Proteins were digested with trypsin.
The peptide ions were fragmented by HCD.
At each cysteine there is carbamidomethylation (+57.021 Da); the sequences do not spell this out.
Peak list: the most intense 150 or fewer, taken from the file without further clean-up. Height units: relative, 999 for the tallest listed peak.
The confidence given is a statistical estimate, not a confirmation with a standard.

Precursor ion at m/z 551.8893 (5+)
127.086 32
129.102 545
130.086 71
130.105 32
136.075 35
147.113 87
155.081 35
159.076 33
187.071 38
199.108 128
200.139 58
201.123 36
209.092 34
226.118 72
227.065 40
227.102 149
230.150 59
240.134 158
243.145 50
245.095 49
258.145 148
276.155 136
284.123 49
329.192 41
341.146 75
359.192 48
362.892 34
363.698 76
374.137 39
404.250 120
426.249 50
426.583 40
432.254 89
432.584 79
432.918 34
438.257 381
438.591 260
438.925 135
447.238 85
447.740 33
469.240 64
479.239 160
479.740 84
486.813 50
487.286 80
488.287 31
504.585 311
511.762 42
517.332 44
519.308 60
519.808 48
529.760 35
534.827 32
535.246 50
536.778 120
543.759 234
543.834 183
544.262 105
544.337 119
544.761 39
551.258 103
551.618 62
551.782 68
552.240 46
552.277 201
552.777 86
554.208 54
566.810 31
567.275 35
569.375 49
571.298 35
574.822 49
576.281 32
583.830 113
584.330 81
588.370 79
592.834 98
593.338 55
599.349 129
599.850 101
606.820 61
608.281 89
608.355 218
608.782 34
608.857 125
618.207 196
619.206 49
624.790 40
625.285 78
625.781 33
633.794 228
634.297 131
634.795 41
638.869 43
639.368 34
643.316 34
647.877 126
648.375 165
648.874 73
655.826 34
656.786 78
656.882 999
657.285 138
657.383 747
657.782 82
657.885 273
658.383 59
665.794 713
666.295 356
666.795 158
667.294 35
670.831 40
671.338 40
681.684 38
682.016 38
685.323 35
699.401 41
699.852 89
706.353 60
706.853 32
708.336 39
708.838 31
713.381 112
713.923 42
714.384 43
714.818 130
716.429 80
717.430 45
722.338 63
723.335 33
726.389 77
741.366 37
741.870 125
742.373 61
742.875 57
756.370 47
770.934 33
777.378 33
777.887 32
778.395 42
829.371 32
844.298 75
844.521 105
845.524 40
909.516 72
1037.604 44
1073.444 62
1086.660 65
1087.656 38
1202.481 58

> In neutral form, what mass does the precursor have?
2754.410 Da [(m/z − 1.00728) × 5].

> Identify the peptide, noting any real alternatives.
KETKPEPM[Oxidation]EEDLPENKKQALKEK, probability 99%

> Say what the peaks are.
129.102: y1-H2O
130.086: y1-NH3
130.105: y1-H2O isotope
147.113: y1
199.108: PE-CO internal
209.092: PE-H2O internal
227.102: PE internal
230.150: a2
240.134: b2-H2O
243.145: NK internal
245.095: PM[Oxidation] internal
258.145: b2
276.155: y2
341.146: PEN internal
359.192: b3
362.892: y9+++
374.137: EPM[Oxidation] internal
404.250: y3
438.257: y11+++
438.591: y11+++ isotope
438.925: y11+++ 2nd isotope
469.240: PENK internal
479.239: b8++
479.740: b8++ isotope
486.813: y8++
487.286: b4
488.287: b4 isotope
517.332: y4
534.827: y9-H2O++
535.246: b9-NH3++
543.759: b9++
543.834: y9++
544.262: b9++ isotope
544.337: y9++ isotope
544.761: b9++ 2nd isotope
588.370: y5
599.349: y10-H2O++
599.850: y10-H2O++ isotope
608.281: b10++
608.355: y10++
608.782: b10++ isotope
608.857: y10++ isotope
618.207: PM[Oxidation]EED internal
619.206: PM[Oxidation]EED internal isotope
647.877: y11-H2O++
648.375: y11-NH3++
648.874: y11-NH3++ isotope
656.786: b11-H2O++
656.882: y11++
657.285: b11-NH3++
657.383: y11++ isotope
657.782: b11-NH3++ isotope
657.885: y11++ 2nd isotope
658.383: y11++ 3rd isotope
665.794: b11++
666.295: b11++ isotope
666.795: b11++ 2nd isotope
667.294: b11++ 3rd isotope
681.684: y17+++
682.016: y17+++ isotope
699.401: y6-NH3
713.381: b6
714.384: b6 isotope
716.429: y6
717.430: y6 isotope
722.338: b12++
770.934: y13++
844.521: y7
845.524: y7 isotope
1086.660: y9
1087.656: y9 isotope

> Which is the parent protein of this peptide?
Stress-induced-phosphoprotein 1 (STIP1, P31948), residues 207 to 229.